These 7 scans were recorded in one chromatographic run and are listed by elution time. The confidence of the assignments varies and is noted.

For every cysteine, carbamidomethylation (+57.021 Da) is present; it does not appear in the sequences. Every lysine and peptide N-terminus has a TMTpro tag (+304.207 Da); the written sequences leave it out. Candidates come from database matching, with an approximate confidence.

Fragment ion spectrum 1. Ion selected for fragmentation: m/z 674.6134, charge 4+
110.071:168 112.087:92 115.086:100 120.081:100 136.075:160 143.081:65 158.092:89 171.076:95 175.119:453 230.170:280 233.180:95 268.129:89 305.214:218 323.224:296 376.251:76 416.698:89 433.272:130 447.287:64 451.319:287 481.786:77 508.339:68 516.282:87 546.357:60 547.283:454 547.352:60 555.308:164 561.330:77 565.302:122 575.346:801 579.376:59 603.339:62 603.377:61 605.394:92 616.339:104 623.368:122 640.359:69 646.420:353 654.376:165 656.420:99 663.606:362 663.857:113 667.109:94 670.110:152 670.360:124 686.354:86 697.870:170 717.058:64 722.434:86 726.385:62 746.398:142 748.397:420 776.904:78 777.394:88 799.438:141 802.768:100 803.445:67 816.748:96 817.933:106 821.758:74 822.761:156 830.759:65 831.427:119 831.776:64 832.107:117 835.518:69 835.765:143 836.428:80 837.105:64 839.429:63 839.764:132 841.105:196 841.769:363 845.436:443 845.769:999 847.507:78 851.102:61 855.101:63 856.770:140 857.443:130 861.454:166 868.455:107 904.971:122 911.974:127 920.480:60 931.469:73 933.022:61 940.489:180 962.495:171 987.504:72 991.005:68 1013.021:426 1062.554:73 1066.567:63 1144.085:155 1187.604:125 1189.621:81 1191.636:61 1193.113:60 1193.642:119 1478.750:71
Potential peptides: {"SYVTTSTRTYSLGSALRPSTSR": "99%"}
Interpreted peaks: R-NH3 immonium = 112.087; Y immonium = 136.075; y1-NH3 = 158.092; y1 = 175.119; intact tag = 305.214; y10++ = 516.282; y5 = 547.283; b2 = 555.308; y12++ = 616.339; b3 = 654.376; precursor-H2O++++ = 670.110; precursor-NH3++++ = 670.360; y6-NH3 = 686.354; y13++ = 697.870; b17+++ = 717.058; y14++ = 748.397; y7-NH3 = 799.438; y15-NH3++ = 817.933; b21+++ = 841.105; b13++ = 861.454; y16-NH3++ = 868.455; b14++ = 904.971; y17-NH3++ = 911.974; y17++ = 920.480; b15++ = 940.489; y18-NH3++ = 962.495; y19-NH3++ = 1013.021; y20-NH3++ = 1062.554; b17-NH3++ = 1066.567; y21-NH3++ = 1144.085; y14-NH3 = 1478.750

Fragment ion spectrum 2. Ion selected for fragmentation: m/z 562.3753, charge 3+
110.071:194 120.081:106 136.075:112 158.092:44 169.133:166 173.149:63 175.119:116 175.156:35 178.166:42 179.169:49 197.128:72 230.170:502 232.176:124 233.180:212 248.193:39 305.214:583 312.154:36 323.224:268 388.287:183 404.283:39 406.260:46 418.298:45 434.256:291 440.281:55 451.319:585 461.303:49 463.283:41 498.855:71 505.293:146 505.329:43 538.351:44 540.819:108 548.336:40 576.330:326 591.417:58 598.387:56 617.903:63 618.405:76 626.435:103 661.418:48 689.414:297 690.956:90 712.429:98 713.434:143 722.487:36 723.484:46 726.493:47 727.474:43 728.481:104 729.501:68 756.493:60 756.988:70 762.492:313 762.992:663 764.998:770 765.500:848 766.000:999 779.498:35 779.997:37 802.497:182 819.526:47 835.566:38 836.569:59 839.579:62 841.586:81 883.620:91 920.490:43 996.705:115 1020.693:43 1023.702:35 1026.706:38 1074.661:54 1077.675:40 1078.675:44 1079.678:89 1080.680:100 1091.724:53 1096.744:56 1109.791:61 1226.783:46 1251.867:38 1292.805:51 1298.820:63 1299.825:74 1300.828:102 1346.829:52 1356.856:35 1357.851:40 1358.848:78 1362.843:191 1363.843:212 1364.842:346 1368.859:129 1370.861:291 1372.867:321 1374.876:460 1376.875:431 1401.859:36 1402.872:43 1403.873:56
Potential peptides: {"EAAILKK": "70%", "EAALLKK": "30%"}
Interpreted peaks, taking the likeliest candidate: intact tag = 305.214; a1 = 406.260; b1 = 434.256; y1 = 451.319; y3++ = 498.855; b2 = 505.293; a3 = 548.336; b3 = 576.330; b6++ = 617.903; b6++ 13C = 618.405; y6++ = 626.435; a4 = 661.418; b4 = 689.414; b5 = 802.497; y2 = 883.620; y3 = 996.705; y4 = 1109.791; y6 = 1251.867

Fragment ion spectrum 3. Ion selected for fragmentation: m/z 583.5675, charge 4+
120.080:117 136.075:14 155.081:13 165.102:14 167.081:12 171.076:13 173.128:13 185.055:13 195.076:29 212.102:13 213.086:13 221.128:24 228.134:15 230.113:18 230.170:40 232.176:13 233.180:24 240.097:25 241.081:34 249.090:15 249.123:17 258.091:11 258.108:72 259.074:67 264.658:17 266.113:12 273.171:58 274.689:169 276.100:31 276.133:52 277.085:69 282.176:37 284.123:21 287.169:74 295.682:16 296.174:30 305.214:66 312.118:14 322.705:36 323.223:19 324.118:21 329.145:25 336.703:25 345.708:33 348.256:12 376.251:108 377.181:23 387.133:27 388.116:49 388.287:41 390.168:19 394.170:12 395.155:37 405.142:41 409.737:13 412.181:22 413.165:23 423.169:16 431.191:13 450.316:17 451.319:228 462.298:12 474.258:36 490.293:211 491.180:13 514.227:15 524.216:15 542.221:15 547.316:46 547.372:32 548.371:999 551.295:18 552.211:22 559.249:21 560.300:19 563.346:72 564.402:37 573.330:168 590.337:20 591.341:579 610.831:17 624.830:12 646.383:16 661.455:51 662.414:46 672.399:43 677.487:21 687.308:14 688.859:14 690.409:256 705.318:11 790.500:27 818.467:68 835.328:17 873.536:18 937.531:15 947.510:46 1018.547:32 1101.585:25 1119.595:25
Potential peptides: {"ANTVQEATFQM[+15.9949]ELPK": "99%"}
Interpreted peaks: F immonium = 120.080; int. TF-CO = 221.128; int. VQ = 228.134; int. QE-CO = 230.113; int. QE-H2O = 240.097; int. M[+15.9949]E-CO = 249.090; int. TF = 249.123; int. QE = 258.108; int. M[+15.9949]E-H2O = 259.074; y2++ = 274.689; int. QM[+15.9949] = 276.100; int. FQ = 276.133; int. M[+15.9949]E = 277.085; intact tag = 305.214; int. QEA = 329.145; a1 = 348.256; b1 = 376.251; int. TFQ = 377.181; int. QM[+15.9949]E-H2O = 387.133; int. M[+15.9949]EL = 390.168; int. QM[+15.9949]E = 405.142; int. FQM[+15.9949] = 423.169; y1 = 451.319; a2 = 462.298; b2 = 490.293; int. TFQM[+15.9949] = 524.216; y2 = 548.371; int. FQM[+15.9949]E = 552.211; a3 = 563.346; b3-H2O = 573.330; b3 = 591.341; y3 = 661.455; a4 = 662.414; b4-H2O = 672.399; b4 = 690.409; y4 = 790.500; b5 = 818.467; y5-CH4SO = 873.536; y5 = 937.531; b6 = 947.510; b7 = 1018.547; b8-H2O = 1101.585; b8 = 1119.595

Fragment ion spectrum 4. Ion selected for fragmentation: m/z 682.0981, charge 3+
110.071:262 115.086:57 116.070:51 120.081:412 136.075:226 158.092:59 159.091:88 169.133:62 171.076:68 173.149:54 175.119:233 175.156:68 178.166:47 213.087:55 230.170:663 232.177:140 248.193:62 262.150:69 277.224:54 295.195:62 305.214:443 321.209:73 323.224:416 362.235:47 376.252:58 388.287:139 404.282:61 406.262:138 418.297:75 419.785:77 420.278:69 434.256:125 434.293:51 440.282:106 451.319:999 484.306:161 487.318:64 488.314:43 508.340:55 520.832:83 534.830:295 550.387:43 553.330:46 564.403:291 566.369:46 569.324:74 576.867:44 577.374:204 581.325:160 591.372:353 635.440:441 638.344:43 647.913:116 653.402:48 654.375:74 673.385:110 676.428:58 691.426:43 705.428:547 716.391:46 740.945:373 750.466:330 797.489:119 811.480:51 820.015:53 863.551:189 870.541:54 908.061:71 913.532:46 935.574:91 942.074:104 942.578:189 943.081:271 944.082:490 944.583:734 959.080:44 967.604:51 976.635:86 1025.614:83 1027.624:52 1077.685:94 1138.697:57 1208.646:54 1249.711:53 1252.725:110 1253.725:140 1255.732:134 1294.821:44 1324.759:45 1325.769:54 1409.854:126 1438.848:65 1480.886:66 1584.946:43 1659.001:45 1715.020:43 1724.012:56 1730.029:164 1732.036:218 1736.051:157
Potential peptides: {"TKETLLDAIK": "99%"}
Interpreted peaks: intact tag = 305.214; b1 = 406.262; b2++ = 419.785; y1-NH3 = 434.293; y1 = 451.319; b3++ = 484.306; b4++ = 534.830; y2 = 564.403; b5++ = 591.372; y3 = 635.440; b6++ = 647.913; precursor-NH3+++ = 676.428; b7++ = 705.428; b8++ = 740.945; y4 = 750.466; b9++ = 797.489; y9++ = 820.015; y5 = 863.551; b3 = 967.604; y6 = 976.635; y7 = 1077.685; b6 = 1294.821; b7 = 1409.854; b8 = 1480.886

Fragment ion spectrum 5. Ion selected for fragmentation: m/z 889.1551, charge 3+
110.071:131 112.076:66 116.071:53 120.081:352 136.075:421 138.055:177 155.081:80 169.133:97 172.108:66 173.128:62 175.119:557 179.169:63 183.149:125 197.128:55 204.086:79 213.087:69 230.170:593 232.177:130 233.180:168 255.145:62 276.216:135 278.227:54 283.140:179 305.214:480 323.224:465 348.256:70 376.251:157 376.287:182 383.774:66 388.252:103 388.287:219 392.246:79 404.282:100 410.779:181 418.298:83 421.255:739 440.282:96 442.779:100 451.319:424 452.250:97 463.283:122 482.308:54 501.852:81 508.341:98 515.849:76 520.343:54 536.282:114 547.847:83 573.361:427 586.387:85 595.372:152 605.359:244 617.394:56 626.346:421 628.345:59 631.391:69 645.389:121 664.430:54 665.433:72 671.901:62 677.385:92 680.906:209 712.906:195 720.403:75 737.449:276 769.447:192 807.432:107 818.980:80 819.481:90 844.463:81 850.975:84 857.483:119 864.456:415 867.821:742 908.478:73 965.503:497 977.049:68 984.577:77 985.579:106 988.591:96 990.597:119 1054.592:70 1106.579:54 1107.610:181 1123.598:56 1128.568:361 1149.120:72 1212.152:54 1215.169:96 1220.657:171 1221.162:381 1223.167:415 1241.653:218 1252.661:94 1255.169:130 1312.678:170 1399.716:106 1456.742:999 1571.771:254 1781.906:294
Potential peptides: {"M[+15.9949]KPLDGSALYTGSALDFVR": "99%"}
Interpreted peaks: F immonium = 120.081; Y immonium = 136.075; y1 = 175.119; intact tag = 305.214; y3 = 421.255; b2++ = 442.779; b1 = 452.250; y4 = 536.282; b4++ = 547.847; b5++ = 605.359; b7++ = 677.385; b8++ = 712.906; y6 = 720.403; b9++ = 769.447; y7 = 807.432; b10++ = 850.975; y8 = 864.456; precursor-CH4SO+++ = 867.821; y9 = 965.503; y18++ = 1107.610; y10 = 1128.568; y11 = 1241.653; y12 = 1312.678; y13 = 1399.716; y14 = 1456.742; y15 = 1571.771; y17 = 1781.906

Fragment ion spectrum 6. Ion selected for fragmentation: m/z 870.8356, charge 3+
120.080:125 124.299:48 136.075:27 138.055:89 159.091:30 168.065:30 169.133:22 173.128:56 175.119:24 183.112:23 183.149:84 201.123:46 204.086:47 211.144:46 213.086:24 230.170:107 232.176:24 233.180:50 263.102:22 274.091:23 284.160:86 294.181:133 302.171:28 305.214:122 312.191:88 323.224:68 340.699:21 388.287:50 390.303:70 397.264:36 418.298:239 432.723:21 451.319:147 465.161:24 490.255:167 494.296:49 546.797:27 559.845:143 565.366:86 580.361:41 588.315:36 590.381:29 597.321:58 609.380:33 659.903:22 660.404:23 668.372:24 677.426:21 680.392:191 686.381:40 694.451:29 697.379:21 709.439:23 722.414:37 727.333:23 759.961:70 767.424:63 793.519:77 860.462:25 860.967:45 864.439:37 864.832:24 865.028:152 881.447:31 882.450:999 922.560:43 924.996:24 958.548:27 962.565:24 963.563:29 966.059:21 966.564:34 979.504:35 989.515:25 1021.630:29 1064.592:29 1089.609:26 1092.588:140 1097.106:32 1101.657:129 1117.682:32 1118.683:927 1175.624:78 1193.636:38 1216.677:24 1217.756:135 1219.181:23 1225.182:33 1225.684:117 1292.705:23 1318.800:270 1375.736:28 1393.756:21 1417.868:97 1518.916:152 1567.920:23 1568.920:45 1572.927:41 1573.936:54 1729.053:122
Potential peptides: {"LFDSDPITVTVPVEVSRK": "99%"}
Interpreted peaks: F immonium = 120.080; int. TV-CO = 173.128; int. TV-H2O = 183.112; int. PI-CO = 183.149; int. TV = 201.123; int. PI = 211.144; int. DP = 213.086; int. FD = 263.102; int. TVT-H2O = 284.160; int. PIT-H2O = 294.181; int. TVT = 302.171; intact tag = 305.214; int. PIT = 312.191; a1 = 390.303; y4++ = 397.264; b1 = 418.298; y1 = 451.319; int. FDSD = 465.161; y7++ = 559.845; b2 = 565.366; y8++ = 609.380; y9++ = 659.903; y9++ 13C = 660.404; int. PVEVSR = 668.372; y3-NH3 = 677.426; b3 = 680.392; y3 = 694.451; y10++ = 709.439; y11++ = 759.961; b4 = 767.424; y4 = 793.519; b5-H2O = 864.439; precursor-H2O+++ = 864.832; y13++ = 865.028; b5 = 882.450; y5 = 922.560; y15++ = 966.059; y15++ 13C = 966.564; b6 = 979.504; y6 = 1021.630; a7 = 1064.592; b7 = 1092.588; y17++ = 1097.106; y7-NH3 = 1101.657; y7 = 1118.683; b8-H2O = 1175.624; b8 = 1193.636; y8 = 1217.756; b9 = 1292.705; y9 = 1318.800; b10-H2O = 1375.736; b10 = 1393.756; y10 = 1417.868; y11 = 1518.916; y13 = 1729.053

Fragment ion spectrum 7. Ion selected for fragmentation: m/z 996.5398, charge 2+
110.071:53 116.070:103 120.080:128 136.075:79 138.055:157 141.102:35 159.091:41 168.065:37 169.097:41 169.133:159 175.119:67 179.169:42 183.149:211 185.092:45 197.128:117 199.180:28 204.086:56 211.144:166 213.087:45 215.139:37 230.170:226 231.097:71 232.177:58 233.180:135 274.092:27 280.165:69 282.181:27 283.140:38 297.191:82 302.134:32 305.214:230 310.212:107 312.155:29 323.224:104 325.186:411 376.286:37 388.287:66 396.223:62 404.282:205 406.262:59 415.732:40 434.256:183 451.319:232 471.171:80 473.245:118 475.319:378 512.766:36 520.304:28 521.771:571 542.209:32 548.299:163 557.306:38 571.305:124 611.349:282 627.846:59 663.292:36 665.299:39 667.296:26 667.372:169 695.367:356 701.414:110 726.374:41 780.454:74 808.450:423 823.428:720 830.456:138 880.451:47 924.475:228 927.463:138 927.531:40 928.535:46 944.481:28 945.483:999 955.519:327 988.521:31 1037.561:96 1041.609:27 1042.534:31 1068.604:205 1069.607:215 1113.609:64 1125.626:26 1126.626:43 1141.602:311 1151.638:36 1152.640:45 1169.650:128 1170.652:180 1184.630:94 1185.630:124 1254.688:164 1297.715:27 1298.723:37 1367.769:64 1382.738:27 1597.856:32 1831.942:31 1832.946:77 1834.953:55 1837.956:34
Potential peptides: {"ENFLFLTPDCK": "99%"}
Interpreted peaks: F immonium = 120.080; intact tag = 305.214; a1 = 406.262; b1 = 434.256; y1 = 451.319; a2 = 520.304; b2 = 548.299; y2 = 611.349; a3 = 667.372; b3 = 695.367; y3 = 726.374; a4 = 780.454; b4 = 808.450; y4 = 823.428; y5 = 924.475; b5 = 955.519; y6 = 1037.561; b6 = 1068.604; b6 13C = 1069.607; b7-H2O = 1151.638; b7-H2O 13C = 1152.640; b7 = 1169.650; b7 13C = 1170.652; y7 = 1184.630; y7 13C = 1185.630; y8 = 1297.715; y8 13C = 1298.723

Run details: The sample derives from Homo sapiens. enzyme=trypsin. Run on Orbitrap Exploris 480, fragmented with HCD.